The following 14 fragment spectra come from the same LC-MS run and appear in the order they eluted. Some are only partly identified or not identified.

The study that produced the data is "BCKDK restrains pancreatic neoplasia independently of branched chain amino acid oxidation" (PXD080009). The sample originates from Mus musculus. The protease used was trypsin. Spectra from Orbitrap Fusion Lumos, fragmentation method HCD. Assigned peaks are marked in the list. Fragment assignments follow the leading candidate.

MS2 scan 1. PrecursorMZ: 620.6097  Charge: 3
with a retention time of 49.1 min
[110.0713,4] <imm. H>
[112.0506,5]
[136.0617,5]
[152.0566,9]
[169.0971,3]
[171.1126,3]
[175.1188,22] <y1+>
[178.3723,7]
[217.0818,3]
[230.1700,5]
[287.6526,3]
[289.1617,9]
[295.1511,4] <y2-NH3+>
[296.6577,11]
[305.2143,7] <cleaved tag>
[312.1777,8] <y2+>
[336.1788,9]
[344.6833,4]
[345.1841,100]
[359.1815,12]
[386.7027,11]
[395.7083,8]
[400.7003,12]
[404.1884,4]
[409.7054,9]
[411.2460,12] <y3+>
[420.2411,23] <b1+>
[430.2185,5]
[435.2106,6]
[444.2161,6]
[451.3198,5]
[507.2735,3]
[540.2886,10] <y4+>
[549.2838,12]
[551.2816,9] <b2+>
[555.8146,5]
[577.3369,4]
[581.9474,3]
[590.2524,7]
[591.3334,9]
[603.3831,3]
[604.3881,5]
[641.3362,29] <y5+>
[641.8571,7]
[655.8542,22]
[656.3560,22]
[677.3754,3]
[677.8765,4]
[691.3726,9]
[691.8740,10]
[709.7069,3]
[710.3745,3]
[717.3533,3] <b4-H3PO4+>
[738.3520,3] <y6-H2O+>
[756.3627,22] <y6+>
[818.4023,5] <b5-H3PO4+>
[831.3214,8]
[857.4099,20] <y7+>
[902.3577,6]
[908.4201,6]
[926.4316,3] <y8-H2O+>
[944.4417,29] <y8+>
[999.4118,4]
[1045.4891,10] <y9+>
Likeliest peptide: [TMTpro]-DMS[Phospho]PTSTDTEVHR (very strong, 98%)
Chemical formula: C66[13C]7H120N19[15N]2O31PS; Source protein: AHNAK nucleoprotein 2 (Ahnak2, A0A7N9VR94); Protein's organism: Mus musculus; Observed mass: 1858.807 Da

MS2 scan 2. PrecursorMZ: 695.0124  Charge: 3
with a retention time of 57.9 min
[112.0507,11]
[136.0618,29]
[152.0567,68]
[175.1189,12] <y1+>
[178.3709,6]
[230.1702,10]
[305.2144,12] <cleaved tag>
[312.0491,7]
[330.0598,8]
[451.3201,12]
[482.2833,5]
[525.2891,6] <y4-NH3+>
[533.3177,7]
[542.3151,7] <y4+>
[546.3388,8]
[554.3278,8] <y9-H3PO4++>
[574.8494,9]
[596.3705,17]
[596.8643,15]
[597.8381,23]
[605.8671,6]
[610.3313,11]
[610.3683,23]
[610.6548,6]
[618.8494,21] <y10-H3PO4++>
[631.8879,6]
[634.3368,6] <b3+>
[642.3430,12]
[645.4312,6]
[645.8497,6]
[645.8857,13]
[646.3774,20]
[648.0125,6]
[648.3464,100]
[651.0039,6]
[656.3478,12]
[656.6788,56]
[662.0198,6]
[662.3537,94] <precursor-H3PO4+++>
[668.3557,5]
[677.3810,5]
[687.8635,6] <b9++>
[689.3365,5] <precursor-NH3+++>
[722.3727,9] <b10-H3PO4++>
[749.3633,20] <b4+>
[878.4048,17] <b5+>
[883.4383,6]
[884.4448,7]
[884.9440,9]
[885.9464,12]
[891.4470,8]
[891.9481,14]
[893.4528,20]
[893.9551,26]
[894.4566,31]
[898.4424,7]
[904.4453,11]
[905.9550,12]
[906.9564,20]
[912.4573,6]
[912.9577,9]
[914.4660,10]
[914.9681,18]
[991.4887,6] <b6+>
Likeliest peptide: [TMTpro]-AEEDEILNRS[Phospho]PRNR (very strong, 99%)
Chemical formula: C76[13C]7H141N26[15N]2O32P; Source protein: Calnexin (Canx, P35564); Protein's organism: Mus musculus; Observed mass: 2082.015 Da

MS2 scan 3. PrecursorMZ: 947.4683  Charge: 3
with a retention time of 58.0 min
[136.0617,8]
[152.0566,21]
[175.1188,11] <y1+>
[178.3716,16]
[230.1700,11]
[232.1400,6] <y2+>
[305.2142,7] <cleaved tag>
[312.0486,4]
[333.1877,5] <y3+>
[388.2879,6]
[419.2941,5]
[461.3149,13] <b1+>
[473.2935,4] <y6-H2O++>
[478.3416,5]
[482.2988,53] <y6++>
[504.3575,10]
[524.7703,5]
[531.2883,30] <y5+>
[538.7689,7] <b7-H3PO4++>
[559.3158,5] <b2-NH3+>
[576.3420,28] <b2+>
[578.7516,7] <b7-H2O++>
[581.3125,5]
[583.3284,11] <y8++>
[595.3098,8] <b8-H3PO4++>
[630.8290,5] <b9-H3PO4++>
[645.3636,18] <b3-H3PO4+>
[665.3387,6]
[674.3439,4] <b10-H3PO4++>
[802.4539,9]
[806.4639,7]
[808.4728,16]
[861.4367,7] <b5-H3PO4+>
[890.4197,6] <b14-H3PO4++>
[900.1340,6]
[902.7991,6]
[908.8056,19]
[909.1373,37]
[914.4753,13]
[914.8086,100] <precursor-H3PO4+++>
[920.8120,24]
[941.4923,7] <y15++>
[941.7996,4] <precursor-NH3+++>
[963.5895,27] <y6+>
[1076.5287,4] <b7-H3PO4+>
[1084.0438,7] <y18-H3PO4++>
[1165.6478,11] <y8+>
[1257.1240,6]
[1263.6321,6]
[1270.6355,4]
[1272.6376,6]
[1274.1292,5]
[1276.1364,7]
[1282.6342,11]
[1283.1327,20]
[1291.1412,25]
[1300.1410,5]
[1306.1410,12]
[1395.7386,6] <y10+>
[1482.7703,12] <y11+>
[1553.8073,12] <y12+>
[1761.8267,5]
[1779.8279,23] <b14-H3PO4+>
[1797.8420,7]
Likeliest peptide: [TMTpro]-RDS[Phospho]SESQLASTESDK[TMTpro]PTTGR (moderate, 70%); else [TMTpro]-RDSS[Phospho]ESQLASTESDK[TMTpro]PTTGR (very weak, 25%)
Source protein: Protein ARK2N (Ark2n, Q8BH50); Protein's organism: Mus musculus; Observed mass: 2839.383 Da

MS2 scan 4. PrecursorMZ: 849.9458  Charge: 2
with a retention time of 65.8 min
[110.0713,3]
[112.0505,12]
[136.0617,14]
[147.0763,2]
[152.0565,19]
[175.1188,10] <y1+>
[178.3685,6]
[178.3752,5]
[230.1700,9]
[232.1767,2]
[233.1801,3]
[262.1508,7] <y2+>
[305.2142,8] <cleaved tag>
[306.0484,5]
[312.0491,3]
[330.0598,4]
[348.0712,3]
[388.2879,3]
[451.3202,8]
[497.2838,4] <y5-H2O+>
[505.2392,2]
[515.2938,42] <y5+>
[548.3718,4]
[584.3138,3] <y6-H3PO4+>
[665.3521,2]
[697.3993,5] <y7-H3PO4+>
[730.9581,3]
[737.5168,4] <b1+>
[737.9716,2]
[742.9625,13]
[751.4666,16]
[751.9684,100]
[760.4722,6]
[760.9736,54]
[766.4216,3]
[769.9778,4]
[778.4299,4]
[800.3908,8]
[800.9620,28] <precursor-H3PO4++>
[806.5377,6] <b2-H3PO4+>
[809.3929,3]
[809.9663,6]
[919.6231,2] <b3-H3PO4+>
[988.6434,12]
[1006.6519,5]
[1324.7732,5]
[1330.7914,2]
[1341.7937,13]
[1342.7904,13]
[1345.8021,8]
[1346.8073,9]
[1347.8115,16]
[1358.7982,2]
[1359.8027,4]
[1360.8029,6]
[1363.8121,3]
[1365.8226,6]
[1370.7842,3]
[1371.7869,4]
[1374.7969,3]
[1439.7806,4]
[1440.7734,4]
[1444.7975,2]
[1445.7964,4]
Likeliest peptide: [TMTpro]-K[TMTpro]S[Phospho]LS[Phospho]PGVSR (very strong, 99%)
Chemical formula: C55[13C]14H123N15[15N]4O25P2; Source protein: Apoptotic chromatin condensation inducer in the nucleus (Acin1, Q9JIX8); Protein's organism: Mus musculus; Observed mass: 1697.877 Da

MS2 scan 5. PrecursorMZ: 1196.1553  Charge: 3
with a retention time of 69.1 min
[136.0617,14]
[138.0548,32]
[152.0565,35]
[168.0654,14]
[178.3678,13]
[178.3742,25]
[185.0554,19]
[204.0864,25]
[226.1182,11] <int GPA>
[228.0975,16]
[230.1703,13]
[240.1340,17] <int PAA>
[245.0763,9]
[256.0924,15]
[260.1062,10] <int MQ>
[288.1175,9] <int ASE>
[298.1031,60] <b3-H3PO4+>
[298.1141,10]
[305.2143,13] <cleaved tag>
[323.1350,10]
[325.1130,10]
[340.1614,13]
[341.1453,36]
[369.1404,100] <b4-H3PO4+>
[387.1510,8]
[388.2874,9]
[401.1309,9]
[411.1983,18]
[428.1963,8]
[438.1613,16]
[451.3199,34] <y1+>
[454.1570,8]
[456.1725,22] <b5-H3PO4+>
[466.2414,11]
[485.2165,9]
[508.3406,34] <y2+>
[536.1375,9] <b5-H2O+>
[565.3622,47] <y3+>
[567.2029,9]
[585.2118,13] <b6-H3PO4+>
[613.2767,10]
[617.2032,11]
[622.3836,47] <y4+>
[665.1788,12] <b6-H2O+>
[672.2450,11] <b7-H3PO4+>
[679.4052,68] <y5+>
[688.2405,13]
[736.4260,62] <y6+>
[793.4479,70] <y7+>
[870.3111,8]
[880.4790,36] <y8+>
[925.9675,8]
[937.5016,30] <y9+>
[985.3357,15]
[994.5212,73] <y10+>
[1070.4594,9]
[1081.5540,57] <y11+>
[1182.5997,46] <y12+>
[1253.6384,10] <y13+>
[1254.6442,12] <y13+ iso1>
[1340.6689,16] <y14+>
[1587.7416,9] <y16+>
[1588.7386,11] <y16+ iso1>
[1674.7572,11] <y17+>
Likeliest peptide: [Acetyl]-ADS[Phospho]ASESDTDAAGGGPAAMQSSC[Carbamidomethyl]SATSGGSGGGGGGK[TMTpro] (moderate, 80%); else [Acetyl]-ADSAS[Phospho]ESDTDAAGGGPAAMQSSC[Carbamidomethyl]SATSGGSGGGGGGK[TMTpro] (very weak, 15%)
Source protein: Coiled-coil domain-containing protein 6 (Ccdc6, D3YZP9); Protein's organism: Mus musculus; Observed mass: 3585.444 Da

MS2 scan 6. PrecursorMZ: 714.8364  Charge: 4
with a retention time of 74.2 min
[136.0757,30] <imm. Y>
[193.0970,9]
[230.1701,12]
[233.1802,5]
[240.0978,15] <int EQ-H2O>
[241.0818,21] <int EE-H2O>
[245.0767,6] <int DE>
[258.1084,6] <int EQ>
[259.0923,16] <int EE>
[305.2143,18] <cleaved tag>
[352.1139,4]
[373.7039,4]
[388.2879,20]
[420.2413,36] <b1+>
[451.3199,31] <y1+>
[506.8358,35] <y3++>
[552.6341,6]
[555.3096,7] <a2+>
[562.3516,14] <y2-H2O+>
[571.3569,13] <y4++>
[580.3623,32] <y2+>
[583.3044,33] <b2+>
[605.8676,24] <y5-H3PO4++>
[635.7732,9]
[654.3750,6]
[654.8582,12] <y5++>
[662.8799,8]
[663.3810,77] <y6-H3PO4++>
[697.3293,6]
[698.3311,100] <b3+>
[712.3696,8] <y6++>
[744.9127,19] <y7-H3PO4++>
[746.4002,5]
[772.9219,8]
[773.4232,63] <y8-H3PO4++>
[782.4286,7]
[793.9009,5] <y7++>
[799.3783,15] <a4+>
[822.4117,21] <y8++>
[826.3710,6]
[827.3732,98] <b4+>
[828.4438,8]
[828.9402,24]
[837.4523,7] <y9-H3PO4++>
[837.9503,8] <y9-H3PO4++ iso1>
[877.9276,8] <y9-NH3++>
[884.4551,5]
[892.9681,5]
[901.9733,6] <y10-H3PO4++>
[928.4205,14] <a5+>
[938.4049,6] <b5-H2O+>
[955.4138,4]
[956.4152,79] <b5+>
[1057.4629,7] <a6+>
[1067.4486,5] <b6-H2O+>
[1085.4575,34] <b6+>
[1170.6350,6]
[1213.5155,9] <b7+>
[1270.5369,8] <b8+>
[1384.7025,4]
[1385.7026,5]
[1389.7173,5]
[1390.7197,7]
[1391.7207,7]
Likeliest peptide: [TMTpro]-DYDEEEQGYDS[Phospho]EK[TMTpro]EK[TMTpro] (very strong, 99%)
Chemical formula: C101[13C]21H186N21[15N]6O48P; Source protein: Serine and arginine-rich splicing factor 11 (Srsf11, E9Q6E5); Protein's organism: Mus musculus; Observed mass: 2855.316 Da

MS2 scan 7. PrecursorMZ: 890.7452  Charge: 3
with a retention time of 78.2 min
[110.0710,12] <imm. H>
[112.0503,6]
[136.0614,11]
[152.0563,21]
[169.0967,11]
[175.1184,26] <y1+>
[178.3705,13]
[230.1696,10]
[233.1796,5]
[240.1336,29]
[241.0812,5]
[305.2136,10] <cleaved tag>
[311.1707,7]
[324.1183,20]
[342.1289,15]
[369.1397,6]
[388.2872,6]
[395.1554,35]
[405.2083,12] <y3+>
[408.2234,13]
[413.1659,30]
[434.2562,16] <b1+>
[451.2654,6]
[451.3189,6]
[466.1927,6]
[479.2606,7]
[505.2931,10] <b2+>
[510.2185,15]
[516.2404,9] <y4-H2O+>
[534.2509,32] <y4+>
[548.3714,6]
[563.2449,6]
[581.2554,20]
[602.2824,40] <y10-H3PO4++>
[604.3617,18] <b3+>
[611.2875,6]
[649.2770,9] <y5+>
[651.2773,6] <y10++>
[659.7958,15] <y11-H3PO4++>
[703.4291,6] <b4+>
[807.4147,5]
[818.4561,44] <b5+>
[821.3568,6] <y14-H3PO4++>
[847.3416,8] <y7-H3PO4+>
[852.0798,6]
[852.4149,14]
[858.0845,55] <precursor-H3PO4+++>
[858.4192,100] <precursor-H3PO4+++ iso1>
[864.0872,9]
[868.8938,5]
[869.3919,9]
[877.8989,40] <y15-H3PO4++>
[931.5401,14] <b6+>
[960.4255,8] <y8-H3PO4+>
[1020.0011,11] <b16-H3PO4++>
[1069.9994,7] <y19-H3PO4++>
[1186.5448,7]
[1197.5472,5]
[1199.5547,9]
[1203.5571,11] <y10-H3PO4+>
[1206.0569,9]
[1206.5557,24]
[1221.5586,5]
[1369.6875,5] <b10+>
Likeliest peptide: [TMTpro]-EAVVDLHADDSRIS[Phospho]EDETER (strong, 85%); else [TMTpro]-EAVVDLHADDS[Phospho]RISEDETER (very weak, 15%)
Chemical formula: C100[13C]7H174N29[15N]2O46P; Source protein: Apoptotic chromatin condensation inducer in the nucleus (Acin1, Q9JIX8); Protein's organism: Mus musculus; Observed mass: 2669.214 Da

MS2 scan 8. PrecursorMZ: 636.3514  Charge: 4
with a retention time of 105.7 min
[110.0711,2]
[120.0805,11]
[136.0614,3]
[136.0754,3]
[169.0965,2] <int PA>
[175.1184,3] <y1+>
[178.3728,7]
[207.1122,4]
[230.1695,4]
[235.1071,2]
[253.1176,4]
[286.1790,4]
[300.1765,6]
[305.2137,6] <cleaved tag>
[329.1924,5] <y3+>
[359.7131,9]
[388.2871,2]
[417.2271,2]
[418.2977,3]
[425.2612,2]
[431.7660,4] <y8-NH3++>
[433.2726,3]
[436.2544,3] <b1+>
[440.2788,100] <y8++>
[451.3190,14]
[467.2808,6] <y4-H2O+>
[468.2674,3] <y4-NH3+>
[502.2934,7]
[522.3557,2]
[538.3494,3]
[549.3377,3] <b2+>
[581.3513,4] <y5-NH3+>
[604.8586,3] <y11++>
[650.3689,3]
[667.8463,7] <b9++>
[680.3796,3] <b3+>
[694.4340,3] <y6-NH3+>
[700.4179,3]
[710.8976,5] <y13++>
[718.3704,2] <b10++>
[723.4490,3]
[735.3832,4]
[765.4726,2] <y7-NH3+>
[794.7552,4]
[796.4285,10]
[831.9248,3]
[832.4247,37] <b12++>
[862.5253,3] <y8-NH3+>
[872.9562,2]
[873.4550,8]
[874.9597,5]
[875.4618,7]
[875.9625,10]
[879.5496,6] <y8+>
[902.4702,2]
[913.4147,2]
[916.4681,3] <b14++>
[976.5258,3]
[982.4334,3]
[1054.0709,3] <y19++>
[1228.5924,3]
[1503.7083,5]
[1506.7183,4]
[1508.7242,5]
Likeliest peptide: [TMTpro]-MIMATNRPDTLDPALLRPGR (very strong, 99%)
Chemical formula: C103[13C]7H189N31[15N]2O31S2; Source protein: 26S proteasome regulatory subunit 10B (Psmc6, P62334); Protein's organism: Mus musculus; Observed mass: 2541.376 Da

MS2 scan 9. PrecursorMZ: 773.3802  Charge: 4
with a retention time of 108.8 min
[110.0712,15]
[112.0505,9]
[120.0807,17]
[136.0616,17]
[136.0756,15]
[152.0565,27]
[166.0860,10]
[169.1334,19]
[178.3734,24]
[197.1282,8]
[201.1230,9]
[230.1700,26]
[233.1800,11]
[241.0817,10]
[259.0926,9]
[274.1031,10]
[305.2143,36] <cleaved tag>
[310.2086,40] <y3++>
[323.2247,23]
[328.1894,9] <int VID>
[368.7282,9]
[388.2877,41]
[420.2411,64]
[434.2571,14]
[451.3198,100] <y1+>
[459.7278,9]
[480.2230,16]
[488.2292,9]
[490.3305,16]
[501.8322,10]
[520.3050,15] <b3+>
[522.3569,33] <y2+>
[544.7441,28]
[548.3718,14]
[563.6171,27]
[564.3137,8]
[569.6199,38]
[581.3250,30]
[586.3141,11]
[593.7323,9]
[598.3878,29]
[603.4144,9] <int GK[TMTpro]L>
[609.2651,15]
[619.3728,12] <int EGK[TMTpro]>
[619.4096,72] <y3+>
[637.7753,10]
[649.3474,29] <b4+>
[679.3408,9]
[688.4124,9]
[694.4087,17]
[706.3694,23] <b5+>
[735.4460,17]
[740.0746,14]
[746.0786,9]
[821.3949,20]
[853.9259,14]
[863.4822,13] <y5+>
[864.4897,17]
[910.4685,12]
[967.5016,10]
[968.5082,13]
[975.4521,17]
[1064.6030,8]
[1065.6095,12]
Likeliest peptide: [TMTpro]-GSAEGS[Phospho]S[Phospho]DEEGK[TMTpro]LVIDEPAK[TMTpro] (strong, 90%)
Chemical formula: C107[13C]21H213N25[15N]6O51P2; Source protein: Hepatoma-derived growth factor (Hdgf, P51859); Protein's organism: Mus musculus; Observed mass: 3089.492 Da

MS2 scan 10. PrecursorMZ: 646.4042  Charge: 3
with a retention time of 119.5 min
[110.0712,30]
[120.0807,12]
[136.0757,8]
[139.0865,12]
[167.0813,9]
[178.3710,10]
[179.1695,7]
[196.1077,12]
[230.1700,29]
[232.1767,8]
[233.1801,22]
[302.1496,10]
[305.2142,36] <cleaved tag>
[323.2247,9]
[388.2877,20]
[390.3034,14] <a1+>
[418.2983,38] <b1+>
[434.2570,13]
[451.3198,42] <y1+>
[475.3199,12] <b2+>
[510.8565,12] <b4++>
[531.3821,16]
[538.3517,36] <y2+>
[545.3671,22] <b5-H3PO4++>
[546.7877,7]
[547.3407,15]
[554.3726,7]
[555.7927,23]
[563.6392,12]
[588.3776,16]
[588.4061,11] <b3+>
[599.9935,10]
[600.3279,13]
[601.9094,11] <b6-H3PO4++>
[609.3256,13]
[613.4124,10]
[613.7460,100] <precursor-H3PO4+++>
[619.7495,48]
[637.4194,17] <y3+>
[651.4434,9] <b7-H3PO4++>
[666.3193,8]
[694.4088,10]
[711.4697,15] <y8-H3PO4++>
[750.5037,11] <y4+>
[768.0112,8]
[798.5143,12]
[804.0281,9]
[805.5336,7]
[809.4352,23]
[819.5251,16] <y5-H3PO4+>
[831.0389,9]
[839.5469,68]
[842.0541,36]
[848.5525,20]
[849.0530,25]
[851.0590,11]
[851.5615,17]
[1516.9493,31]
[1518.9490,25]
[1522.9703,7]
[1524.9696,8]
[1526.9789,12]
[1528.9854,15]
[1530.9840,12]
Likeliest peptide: [TMTpro]-LGLK[TMTpro]S[Phospho]LVSK[TMTpro] (very strong, 99%)
Chemical formula: C67[13C]21H157N14[15N]6O24P; Observed mass: 1936.191 Da

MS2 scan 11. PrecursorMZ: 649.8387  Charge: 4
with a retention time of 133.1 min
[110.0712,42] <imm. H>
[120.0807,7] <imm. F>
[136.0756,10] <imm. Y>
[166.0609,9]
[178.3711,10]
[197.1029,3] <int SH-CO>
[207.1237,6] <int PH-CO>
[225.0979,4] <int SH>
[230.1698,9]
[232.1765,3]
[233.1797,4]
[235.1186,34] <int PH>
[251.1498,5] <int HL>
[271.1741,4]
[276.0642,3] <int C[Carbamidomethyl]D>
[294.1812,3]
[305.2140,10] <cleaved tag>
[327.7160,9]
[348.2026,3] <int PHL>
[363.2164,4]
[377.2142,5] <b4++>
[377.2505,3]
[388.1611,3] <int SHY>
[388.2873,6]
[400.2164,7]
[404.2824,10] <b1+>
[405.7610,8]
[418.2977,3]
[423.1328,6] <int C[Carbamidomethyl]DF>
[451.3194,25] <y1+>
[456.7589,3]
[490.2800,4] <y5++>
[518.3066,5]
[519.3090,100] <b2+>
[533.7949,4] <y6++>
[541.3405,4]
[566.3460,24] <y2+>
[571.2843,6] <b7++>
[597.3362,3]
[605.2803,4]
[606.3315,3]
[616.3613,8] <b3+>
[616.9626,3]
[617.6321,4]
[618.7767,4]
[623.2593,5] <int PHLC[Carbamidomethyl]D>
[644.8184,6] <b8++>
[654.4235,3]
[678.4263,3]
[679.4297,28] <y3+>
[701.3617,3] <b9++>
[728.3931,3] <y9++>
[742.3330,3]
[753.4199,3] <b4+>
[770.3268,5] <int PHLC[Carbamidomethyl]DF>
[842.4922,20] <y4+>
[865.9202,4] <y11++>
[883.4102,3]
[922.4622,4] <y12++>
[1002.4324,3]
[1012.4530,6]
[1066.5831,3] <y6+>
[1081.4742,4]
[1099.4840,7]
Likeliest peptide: [TMTpro]-VDPHLC[Carbamidomethyl]DFLESHYLDK[TMTpro] (very strong, 99%)
Chemical formula: C105[13C]14H180N24[15N]4O34S; Source protein: Ferritin (Q3THE6); Protein's organism: Mus musculus; Observed mass: 2595.326 Da

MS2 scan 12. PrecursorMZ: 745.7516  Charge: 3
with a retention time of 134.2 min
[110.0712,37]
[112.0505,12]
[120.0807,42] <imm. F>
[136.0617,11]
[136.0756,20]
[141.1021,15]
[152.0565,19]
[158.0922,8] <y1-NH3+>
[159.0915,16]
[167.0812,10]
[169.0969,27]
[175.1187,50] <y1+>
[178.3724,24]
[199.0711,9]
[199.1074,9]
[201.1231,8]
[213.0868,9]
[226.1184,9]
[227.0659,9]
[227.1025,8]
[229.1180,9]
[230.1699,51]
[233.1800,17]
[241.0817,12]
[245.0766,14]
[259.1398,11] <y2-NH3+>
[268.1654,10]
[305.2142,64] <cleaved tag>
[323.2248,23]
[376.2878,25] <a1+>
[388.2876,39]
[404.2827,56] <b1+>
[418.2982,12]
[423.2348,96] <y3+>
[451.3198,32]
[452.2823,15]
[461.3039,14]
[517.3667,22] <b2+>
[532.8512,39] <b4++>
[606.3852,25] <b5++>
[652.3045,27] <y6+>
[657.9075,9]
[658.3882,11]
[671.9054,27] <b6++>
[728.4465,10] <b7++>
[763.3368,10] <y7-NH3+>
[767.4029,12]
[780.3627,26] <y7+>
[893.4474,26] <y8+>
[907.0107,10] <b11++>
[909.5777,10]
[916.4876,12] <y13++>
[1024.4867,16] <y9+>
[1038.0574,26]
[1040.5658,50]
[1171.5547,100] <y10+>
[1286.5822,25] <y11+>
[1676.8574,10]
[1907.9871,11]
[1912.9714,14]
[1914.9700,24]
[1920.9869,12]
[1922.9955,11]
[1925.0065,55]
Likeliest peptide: [TMTpro]-VIK[TMTpro]DFMIQGGDFTR (very strong, 99%)
Chemical formula: C89[13C]14H165N21[15N]4O27S; Source protein: Peptidyl-prolyl cis-trans isomerase B (Ppib, P24369); Protein's organism: Mus musculus; Observed mass: 2234.233 Da

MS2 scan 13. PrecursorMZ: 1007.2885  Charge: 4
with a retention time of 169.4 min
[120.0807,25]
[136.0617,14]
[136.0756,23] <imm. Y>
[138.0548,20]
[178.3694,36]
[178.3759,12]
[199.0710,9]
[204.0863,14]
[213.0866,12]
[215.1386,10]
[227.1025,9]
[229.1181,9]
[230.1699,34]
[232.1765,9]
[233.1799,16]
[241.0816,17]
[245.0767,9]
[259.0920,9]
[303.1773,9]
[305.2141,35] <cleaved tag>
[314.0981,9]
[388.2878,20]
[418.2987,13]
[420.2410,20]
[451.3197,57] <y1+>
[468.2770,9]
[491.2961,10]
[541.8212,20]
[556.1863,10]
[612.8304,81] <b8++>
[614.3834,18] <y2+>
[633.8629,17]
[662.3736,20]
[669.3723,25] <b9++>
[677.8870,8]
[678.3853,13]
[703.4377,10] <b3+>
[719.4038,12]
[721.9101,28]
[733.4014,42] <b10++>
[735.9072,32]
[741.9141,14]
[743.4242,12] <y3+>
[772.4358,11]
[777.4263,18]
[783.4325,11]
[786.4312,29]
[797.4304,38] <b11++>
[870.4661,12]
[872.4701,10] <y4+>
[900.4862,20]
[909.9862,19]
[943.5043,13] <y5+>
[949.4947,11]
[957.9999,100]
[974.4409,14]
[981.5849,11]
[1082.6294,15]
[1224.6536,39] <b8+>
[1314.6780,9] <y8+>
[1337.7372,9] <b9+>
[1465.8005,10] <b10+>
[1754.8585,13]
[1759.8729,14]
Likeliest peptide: [TMTpro]-RLEAAYTDLQQILESEK[TMTpro]DLEEAEEYK[TMTpro] (strong, 90%)
Chemical formula: C159[13C]21H288N36[15N]6O60; Source protein: Tubulin-specific chaperone A (Tbca, P48428); Protein's organism: Mus musculus; Observed mass: 4025.125 Da

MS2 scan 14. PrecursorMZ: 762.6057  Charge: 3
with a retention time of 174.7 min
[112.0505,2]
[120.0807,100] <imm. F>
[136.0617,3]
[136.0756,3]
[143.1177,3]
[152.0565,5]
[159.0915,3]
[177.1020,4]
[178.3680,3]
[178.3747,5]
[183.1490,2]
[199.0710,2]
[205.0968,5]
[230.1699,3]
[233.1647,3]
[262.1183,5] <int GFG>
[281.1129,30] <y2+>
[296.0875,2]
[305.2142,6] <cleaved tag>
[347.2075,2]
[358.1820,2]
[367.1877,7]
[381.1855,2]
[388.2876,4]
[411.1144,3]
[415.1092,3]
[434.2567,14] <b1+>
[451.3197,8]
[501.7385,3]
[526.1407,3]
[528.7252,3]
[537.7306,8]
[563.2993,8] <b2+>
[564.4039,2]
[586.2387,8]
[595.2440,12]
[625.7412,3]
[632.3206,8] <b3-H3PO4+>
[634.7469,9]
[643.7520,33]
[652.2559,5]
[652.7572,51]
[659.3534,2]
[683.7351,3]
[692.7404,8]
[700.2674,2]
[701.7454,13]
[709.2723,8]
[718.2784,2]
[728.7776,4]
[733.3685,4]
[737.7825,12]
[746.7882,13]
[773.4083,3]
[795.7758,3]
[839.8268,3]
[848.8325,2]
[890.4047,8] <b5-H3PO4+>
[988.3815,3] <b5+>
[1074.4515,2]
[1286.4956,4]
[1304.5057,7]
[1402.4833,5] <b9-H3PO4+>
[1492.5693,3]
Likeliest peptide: [TMTpro]-EES[Phospho]EES[Phospho]DDDMGFGLFD (strong, 90%)
Chemical formula: C83[13C]7H131N17[15N]2O44P2S; Observed mass: 2284.795 Da